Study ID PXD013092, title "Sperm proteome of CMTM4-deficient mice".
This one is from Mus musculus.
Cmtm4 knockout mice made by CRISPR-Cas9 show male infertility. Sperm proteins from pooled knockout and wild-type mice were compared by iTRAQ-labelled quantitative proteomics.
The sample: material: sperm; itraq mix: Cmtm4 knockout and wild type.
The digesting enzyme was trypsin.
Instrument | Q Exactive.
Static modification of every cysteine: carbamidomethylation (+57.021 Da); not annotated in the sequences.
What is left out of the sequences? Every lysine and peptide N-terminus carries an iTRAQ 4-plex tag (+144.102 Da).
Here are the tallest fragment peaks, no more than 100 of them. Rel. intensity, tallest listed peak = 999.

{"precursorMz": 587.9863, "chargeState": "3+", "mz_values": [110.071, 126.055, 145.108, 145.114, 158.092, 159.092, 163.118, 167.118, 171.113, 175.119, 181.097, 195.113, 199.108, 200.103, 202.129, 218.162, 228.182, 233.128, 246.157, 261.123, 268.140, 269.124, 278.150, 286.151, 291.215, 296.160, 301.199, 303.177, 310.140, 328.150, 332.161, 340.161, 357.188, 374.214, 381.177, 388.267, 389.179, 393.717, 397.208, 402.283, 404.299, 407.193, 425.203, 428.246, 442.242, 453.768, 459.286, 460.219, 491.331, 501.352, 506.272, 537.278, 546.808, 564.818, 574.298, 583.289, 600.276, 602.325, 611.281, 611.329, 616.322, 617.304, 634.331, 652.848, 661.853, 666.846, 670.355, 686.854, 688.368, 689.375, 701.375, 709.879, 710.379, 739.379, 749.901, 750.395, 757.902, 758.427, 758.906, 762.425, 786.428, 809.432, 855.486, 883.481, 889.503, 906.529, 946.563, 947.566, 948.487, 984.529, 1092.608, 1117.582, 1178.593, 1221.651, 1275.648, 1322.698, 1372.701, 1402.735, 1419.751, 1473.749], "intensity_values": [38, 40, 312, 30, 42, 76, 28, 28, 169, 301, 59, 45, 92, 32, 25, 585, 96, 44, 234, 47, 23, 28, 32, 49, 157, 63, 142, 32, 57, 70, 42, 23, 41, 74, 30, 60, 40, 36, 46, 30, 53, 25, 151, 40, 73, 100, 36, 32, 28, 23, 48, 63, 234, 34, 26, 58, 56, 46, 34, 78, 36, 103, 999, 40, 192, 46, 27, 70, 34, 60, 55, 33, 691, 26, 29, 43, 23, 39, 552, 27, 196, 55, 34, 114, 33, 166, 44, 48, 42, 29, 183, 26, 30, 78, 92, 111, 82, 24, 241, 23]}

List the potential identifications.
TPPTEWKPYAQR
Conf.: high

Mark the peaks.
| m/z | ion |
|---|---|
| 175.12 | y_1 |
| 303.18 | y_2 |
| 374.21 | y_3 |
| 537.28 | y_4 |
| 634.33 | y_5 |
| 906.53 | y_6 |
| 453.77 | y_6^2+ |
| 1092.61 | y_7 |
| 546.81 | y_7^2+ |
| 1221.65 | y_8 |
| 611.33 | y_8^2+ |
| 1322.70 | y_9 |
| 661.85 | y_9^2+ |
| 1419.75 | y_10 |
| 710.38 | y_10^2+ |
| 758.91 | y_11^2+ |
| 506.27 | y_11^3+ |
| 246.16 | b_1 |
| 670.36 | b_5 |
| 564.82 | b_7^2+ |
| 158.09 | y_1-17 |
| 286.15 | y_2-17 |
| 357.19 | y_3-17 |
| 617.30 | y_5-17 |
| 889.50 | y_6-17 |
| 602.33 | y_8-18^2+ |
| 652.85 | y_9-18^2+ |
| 1402.74 | y_10-17 |
| 701.38 | y_10-18^2+ |
| 749.90 | y_11-18^2+ |
| 750.40 | y_11-17^2+ |
| 218.16 | a_1 |
| 167.12 | internal PP-28 |
| 171.11 | internal PT-28 |
| 181.10 | internal PT-18 |
| 195.11 | internal PP |
| 199.11 | internal PT |
| 200.10 | internal AQ |
| 233.13 | internal PY-28 |
| 261.12 | internal PY |
| 278.15 | internal PPT-18 |
| 296.16 | internal PPT |
| 310.14 | internal PTE-18 |
| 328.15 | internal PTE |
| 332.16 | internal PYA |
| 425.20 | internal PPTE |
| 459.29 | internal WK |
| 460.22 | internal PYAQ |
| 611.28 | internal PPTEW |
| 689.38 | internal TEWK |
| 786.43 | internal PTEWK |
| 883.48 | internal PPTEWK |
| 159.09 | imm(W) |
| 145.11 | whole tag |